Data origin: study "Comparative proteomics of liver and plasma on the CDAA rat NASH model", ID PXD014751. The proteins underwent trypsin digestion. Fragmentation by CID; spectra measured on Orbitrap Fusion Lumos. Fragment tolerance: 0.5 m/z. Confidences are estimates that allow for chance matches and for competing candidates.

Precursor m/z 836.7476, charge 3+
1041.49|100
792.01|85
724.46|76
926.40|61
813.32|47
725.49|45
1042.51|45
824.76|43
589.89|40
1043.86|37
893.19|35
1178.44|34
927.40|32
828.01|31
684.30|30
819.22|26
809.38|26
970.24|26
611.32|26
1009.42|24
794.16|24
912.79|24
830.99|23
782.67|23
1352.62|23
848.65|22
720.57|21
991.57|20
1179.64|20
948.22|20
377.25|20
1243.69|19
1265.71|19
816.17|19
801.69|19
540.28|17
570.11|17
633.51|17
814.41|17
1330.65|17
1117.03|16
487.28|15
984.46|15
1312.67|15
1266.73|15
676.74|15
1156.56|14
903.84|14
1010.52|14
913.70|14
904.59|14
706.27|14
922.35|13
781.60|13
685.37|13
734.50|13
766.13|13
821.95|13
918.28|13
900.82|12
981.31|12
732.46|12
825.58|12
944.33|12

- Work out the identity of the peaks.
  570.11 -> y4, 684.30 -> y5, 813.32 -> y6, 926.40 -> y7, 1041.49 -> y8, 1178.44 -> y9, 589.89 -> y9++, 633.51 -> y10++, 1352.62 -> y11, 676.74 -> y11++, 794.16 -> y13++, 893.19 -> y15++, 377.25 -> b1, 724.46 -> b4, 922.35 -> b6, 1009.42 -> b7, 1156.56 -> b8, 1243.69 -> b9, 1330.65 -> b10, 734.50 -> b11++, 792.01 -> b12++, 848.65 -> b13++, 912.79 -> b14++, 970.24 -> b15++, 1043.86 -> b16++, 1117.03 -> b17++, 991.57 -> b7-H2O, 1312.67 -> b10-H2O, 830.99 -> parent-H2O+++, 685.37 -> y5 13C, 725.49 -> b4 13C, 814.41 -> y6 13C, 927.40 -> y7 13C, 1010.52 -> b7 13C, 1042.51 -> y8 13C

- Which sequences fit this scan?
  1. (tmt)-FVTFPTSFSSHDLENFFTR (confidence 99%)

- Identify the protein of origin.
  UDP-glucuronosyltransferase 2B15 (Ugt2b15, P36511), residues 74 to 92; number of other genes with the same peptide: 1.

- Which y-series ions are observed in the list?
  y4, y5, y6, y7, y8, y9, y10, y11, y13 and y15.

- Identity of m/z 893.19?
  The peak at m/z 893.19 is y15++: the last 15 residues (PTSFSSHDLENFFTR), charge 2+.

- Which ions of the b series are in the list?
  b1, b4, b6, b7, b8, b9, b10, b11, b12, b13, b14, b15, b16 and b17.